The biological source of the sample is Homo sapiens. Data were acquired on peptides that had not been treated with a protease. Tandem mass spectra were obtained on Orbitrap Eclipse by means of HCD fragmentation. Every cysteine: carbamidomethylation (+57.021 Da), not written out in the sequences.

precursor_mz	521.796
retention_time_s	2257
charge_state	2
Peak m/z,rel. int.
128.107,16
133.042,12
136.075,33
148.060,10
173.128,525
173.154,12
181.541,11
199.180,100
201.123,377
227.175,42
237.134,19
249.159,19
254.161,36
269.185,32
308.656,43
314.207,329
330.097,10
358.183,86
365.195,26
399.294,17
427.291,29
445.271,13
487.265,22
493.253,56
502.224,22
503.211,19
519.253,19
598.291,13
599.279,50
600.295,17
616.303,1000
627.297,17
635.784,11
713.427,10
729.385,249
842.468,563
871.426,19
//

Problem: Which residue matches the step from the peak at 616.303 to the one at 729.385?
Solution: Difference 113.082, in line with leucine or isoleucine (L/I) (residue mass 113.084).

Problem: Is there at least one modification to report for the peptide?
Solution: No, none to report.

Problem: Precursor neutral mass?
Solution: Neutral mass = 2 × (m/z − 1.00728) = 1041.577 Da.

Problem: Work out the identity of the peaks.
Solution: 616.303: y5; 842.468: y7; 173.128: a2; 201.123: b2; 314.207: b3; 729.385: y6; 199.180: int IL-CO; 599.279: y5-NH3; 308.656: y5++; 227.175: int IL; 254.161: int PR; 427.291: b4; 365.195: y6++; 502.224: y4-NH3; 519.253: y4; 399.294: a4; 598.291: y5-H2O; 148.060: y1

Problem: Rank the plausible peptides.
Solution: SILIPRQSE, probability 0.99